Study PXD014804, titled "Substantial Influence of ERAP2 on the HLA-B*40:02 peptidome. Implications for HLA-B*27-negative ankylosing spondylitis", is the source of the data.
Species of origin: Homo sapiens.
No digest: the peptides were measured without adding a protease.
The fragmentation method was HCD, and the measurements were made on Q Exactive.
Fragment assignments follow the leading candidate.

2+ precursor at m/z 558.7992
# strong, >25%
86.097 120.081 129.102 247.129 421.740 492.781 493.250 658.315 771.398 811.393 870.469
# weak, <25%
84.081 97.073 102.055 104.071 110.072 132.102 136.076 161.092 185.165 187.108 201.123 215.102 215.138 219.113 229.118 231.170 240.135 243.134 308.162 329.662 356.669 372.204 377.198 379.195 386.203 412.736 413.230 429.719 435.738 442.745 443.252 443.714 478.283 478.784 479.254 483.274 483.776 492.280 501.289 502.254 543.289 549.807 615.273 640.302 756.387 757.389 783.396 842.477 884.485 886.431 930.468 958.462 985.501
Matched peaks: 132.102 is y1; 247.129 is y2; 543.289 is b4; 658.315 is b5; 329.662 is b5 2+; 771.398 is b6; 386.203 is b6 2+; 870.469 is b7; 435.738 is b7 2+; 985.501 is b8; 493.250 is b8 2+; 229.118 is y2-H2O; 640.302 is b5-H2O; 377.198 is b6-H2O 2+; 842.477 is a7; 84.081 is imm. K-NH3; 86.097 is imm. L/I; 102.055 is imm. E
Leading candidate: REKEDLVDL
Chance of being right: 99%
Mods: none
Elemental formula: C47H81N13O18
Theoretical neutral mass: 1115.5823 Da
Mass error: +1.4 ppm
Bond coverage: 5 of 8
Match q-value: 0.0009